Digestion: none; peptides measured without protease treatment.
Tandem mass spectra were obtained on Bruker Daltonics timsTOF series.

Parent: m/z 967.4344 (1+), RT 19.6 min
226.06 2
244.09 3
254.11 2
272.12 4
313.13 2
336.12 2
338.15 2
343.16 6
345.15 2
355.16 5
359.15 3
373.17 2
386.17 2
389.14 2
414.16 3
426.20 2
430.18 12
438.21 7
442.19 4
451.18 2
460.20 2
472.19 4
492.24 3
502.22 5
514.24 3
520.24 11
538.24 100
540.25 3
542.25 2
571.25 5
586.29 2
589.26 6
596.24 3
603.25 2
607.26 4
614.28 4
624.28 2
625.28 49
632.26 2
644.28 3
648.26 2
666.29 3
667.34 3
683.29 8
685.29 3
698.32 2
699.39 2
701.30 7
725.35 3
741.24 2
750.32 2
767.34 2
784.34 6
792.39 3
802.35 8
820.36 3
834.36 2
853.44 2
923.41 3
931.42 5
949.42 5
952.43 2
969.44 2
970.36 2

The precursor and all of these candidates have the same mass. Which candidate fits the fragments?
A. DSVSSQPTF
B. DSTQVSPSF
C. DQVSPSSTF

Answer: C

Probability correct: 0.99
Peak annotations: 244.09: b(2)+, 254.11: internal-SPS-H2O, 272.12: internal-SPS, 343.16: b(3)+, 359.15: internal-SPSS, 373.17: internal-PSST, 430.18: b(4)+, 520.24: y(5)-H2O+, 538.24: y(5)+, 607.26: y(6)-H2O+, 614.28: b(6)+, 625.28: y(6)+, 683.29: b(7)-H2O+, 701.30: b(7)+, 784.34: b(8)-H2O+, 802.35: b(8)+, 949.42: precursor-H2O+